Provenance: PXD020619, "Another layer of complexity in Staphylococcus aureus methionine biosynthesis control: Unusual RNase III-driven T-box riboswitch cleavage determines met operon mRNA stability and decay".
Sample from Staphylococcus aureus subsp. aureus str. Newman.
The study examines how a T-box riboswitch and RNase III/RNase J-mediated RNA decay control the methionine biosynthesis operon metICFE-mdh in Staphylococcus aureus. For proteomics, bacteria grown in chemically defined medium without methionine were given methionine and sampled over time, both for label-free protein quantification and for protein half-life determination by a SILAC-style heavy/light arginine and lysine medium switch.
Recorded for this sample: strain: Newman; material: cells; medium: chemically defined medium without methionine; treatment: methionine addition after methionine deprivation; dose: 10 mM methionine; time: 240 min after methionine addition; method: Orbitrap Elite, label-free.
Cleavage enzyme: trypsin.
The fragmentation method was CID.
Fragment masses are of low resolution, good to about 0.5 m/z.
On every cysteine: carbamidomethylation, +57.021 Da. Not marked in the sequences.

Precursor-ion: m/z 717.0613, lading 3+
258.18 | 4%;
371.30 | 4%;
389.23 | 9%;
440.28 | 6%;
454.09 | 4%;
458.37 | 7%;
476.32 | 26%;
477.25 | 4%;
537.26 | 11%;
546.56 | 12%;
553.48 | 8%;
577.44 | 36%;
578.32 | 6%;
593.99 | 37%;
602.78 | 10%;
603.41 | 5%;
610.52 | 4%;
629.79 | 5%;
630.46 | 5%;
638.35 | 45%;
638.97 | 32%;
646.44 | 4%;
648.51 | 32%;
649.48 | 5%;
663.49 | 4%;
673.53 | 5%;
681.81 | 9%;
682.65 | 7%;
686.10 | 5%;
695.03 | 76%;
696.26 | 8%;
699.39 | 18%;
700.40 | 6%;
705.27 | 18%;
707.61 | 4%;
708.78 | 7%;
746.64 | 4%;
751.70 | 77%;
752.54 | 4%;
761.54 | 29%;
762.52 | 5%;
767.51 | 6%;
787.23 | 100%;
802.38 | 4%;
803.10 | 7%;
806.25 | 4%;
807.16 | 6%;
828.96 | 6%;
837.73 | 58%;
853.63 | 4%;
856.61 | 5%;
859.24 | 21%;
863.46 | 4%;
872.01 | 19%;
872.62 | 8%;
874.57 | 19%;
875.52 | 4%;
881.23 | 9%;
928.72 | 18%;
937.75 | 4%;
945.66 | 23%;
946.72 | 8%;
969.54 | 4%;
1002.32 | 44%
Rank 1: DRHAYYIATLALIATSLEK
Conf.: 99%
Mods: none | Elemental formula: C98H157N25O29 | Calculated monoisotopic mass: 2148.1579 Da | Precursor mass error: +1.9 ppm | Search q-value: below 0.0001 | From protein: Adenylosuccinate lyase (purB, Q99SX9) | Residues: 217-235 | Organism: Staphylococcus aureus | Precursor neutral mass: 2148.162 Da
Explained peaks:
258.18 | 4% none;
371.30 | 4% y3-H2O;
389.23 | 9% y3;
440.28 | 6% none;
454.09 | 4% none;
458.37 | 7% y4-H2O;
476.32 | 26% y4;
477.25 | 4% y4 iso1;
537.26 | 11% b9-H2O 2+;
546.56 | 12% b9 2+;
553.48 | 8% none;
577.44 | 36% y5;
578.32 | 6% y5 iso1;
593.99 | 37% b10-H2O 2+;
602.78 | 10% b10 2+;
603.41 | 5% none;
610.52 | 4% none;
629.79 | 5% none;
630.46 | 5% y6-H2O;
638.35 | 45% b11 2+;
638.97 | 32% none;
646.44 | 4% none;
648.51 | 32% y6;
649.48 | 5% y6 iso1;
663.49 | 4% none;
673.53 | 5% none;
681.81 | 9% none;
682.65 | 7% none;
686.10 | 5% none;
695.03 | 76% b12 2+;
696.26 | 8% none;
699.39 | 18% none;
700.40 | 6% none;
705.27 | 18% none;
707.61 | 4% none;
708.78 | 7% none;
746.64 | 4% none;
751.70 | 77% b13 2+;
752.54 | 4% none;
761.54 | 29% y7;
762.52 | 5% y7 iso1;
767.51 | 6% none;
787.23 | 100% b14 2+;
802.38 | 4% none;
803.10 | 7% none;
806.25 | 4% none;
807.16 | 6% none;
828.96 | 6% none;
837.73 | 58% b15 2+;
853.63 | 4% none;
856.61 | 5% y8-H2O;
859.24 | 21% none;
863.46 | 4% none;
872.01 | 19% b16-H2O 2+;
872.62 | 8% none;
874.57 | 19% y8;
875.52 | 4% y8 iso1;
881.23 | 9% b16 2+;
928.72 | 18% b17-H2O 2+;
937.75 | 4% b17 2+;
945.66 | 23% y9;
946.72 | 8% y9 iso1;
969.54 | 4% none;
1002.32 | 44% b18 2+